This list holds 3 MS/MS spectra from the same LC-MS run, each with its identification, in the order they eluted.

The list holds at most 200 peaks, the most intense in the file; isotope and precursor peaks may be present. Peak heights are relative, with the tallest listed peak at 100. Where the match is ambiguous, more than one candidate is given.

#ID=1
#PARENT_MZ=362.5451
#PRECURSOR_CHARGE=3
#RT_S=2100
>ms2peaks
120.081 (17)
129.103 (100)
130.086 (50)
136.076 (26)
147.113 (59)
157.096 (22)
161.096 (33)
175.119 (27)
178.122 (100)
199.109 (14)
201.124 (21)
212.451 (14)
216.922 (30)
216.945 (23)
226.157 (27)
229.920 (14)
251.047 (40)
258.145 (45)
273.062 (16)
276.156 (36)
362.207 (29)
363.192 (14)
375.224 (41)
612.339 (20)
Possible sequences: {"KPSVVAEVEK": 0.99}
Error: +0.6 ppm; Matched intensity: 46%; Bonds covered: 5 of 9
Fragment assignments: 129.103 y1-H2O; 130.086 y1-NH3; 147.113 y1; 157.096 b3(2+); 226.157 b2; 258.145 y2-H2O; 276.156 y2; 375.224 y3

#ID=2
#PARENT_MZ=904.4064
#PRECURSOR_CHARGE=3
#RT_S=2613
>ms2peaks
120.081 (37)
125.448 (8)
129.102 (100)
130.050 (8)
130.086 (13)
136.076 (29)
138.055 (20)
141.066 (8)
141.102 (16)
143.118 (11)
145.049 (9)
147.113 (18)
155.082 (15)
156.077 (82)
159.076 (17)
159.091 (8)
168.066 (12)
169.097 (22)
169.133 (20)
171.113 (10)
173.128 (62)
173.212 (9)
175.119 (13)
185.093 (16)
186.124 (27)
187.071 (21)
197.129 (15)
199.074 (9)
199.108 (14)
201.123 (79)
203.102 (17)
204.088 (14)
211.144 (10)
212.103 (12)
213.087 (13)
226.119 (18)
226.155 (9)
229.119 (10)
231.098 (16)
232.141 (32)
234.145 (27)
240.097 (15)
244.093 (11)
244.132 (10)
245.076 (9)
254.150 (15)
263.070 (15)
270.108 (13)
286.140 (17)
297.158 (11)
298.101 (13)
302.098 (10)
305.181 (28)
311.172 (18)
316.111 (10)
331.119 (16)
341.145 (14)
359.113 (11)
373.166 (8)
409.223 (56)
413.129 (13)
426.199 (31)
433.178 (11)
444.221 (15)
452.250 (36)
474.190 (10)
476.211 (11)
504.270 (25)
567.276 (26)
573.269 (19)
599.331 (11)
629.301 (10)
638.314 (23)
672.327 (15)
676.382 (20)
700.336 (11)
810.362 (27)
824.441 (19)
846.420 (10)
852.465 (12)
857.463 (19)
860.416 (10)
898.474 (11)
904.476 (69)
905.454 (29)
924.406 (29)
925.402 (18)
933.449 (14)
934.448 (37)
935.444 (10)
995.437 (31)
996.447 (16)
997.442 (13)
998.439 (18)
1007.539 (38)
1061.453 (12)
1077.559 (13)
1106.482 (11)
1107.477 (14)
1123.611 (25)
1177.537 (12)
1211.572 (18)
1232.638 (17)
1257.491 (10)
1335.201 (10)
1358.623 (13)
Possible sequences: {"GKPVNDFVEGEDATQEANGDADFASK": 0.90}
Error: -0.8 ppm; Matched intensity: 33%; Bonds covered: 11 of 25
Fragment assignments: 120.081 immonium F; 129.102 y1-H2O; 130.086 y1-NH3; 147.113 y1; 169.097 b2-NH3; 186.124 b2; 234.145 y2; 244.093 int. GDA; 286.140 int. VEG; 297.158 b6-H2O(2+); 298.101 int. EGE-H2O; 302.098 int. GED; 305.181 y3; 311.172 int. PVN; 316.111 int. EGE; 426.199 int. PVND; 452.250 y4; 476.211 int. VNDF; 567.276 y5; 573.269 int. PVNDF; 638.314 y6; 810.362 y8; 924.406 y9; 925.402 y9 isotope; 995.437 y10; 996.447 y10 isotope; 997.442 y10 2nd isotope; 1106.482 y11-H2O; 1107.477 y11-H2O isotope; 1358.623 b13

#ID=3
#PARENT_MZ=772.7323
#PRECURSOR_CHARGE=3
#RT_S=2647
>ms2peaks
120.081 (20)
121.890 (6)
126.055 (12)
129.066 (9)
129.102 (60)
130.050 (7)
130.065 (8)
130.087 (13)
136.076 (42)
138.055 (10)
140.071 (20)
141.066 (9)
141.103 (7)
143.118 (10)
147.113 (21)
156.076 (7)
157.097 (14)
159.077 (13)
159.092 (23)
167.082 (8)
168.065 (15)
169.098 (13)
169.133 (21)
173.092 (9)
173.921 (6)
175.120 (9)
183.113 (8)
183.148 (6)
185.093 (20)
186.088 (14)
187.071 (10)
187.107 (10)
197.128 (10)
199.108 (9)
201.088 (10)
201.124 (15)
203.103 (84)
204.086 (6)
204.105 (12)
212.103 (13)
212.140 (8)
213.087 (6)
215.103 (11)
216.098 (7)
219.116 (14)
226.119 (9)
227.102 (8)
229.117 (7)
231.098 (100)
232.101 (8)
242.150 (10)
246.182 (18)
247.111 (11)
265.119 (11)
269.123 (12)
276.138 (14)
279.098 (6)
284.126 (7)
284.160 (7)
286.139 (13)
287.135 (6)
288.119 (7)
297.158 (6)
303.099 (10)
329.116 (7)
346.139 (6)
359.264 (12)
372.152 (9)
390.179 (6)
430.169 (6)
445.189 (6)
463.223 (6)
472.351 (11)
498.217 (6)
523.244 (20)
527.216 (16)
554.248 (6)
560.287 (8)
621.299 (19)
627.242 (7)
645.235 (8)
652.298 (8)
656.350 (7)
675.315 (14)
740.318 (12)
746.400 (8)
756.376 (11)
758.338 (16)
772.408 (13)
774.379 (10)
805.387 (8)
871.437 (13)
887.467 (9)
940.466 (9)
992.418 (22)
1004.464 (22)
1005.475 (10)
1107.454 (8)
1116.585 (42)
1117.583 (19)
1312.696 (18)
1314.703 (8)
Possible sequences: {"TEVDAVM(+15.99)KNPVSGEDQQLIVK": 0.90}
Error: +3.1 ppm; Matched intensity: 37%; Bonds covered: 8 of 20
Fragment assignments: 129.102 y1-H2O; 130.087 y1-NH3; 147.113 y1; 203.103 a2; 204.105 a2 isotope; 213.087 b2-H2O; 231.098 b2; 232.101 b2 isotope; 246.182 y2; 284.160 int. PVS; 286.139 int. VDA; 359.264 y3; 372.152 int. DQQ; 390.179 int. M(+15.99)KN; 445.189 b4; 472.351 y4; 498.217 b5-H2O; 940.466 b9-CH4SO; 1004.464 b9; 1005.475 b9 isotope; 1116.585 y10; 1117.583 y10 isotope; 1312.696 y12

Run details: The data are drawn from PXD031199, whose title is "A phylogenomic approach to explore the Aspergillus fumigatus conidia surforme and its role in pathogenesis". Sample details: material: conidial surface peptides (trypsin shaving); medium: potato dextrose agar. The peptides come from proteins digested with trypsin. Instrument for these spectra: Q Exactive HF.